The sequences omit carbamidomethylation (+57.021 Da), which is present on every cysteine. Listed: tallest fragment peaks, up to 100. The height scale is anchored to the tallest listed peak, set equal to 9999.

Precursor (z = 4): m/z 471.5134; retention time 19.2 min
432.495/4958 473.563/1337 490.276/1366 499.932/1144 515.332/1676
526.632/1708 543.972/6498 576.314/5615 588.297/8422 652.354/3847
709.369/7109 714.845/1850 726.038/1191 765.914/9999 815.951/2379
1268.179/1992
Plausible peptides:
#1 GVPVLNKSNMRGDQLVR	0.90
Calculated mass: 1882.0207 Da
Error: +2.0 ppm
Matched intensity: 71%
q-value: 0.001
Measured neutral mass: 1882.024 Da
Ions assigned: 515.332 (y4); 543.972 (y14^3+); 576.314 (y15^3+); 588.297 (y10^2+); 652.354 (y11^2+); 709.369 (y12^2+); 765.914 (y13^2+)

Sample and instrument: This sample is of Arabidopsis thaliana origin. The sample: material: rosette leaf, StrepTactin affinity eluate. Enzymatic digestion was performed using trypsin. Instrument | Q Exactive.